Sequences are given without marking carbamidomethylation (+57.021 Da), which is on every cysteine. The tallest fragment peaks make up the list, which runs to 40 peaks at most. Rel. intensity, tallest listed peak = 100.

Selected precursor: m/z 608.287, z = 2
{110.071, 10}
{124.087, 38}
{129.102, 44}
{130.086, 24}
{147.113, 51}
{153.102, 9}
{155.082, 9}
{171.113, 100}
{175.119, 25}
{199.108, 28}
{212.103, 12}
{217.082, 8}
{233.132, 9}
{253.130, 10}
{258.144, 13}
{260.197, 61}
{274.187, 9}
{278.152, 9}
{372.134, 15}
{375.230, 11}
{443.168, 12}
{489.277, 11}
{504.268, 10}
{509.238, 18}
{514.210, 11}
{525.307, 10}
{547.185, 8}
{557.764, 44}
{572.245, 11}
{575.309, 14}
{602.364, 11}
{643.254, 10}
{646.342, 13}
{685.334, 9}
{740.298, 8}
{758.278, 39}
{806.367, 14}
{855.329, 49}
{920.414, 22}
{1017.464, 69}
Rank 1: TPPNCAAEDIK
Assignment confidence: 99%
PTMs: only the fixed ones
Intensity explained: 65%
Backbone bonds with an ion: 9 of 10
Order not fixed by the main ion series: E8-D9
Peak identities: 129.102 [y1-H2O], 130.086 [y1-NH3], 147.113 [y1], 171.113 [a2], 199.108 [b2], 212.103 [internal-PN], 260.197 [y2], 278.152 [b3-H2O], 372.134 [internal-PNC], 443.168 [internal-PNCA], 504.268 [y4], 509.238 [y9++], 514.210 [internal-PNCAA], 557.764 [y10++], 575.309 [y5], 643.254 [internal-PNCAAE], 646.342 [y6], 806.367 [y7], 920.414 [y8], 1017.464 [y9]

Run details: Sample details: run type: standard. Peptides were fragmented with HCD. Source: synthetic peptides.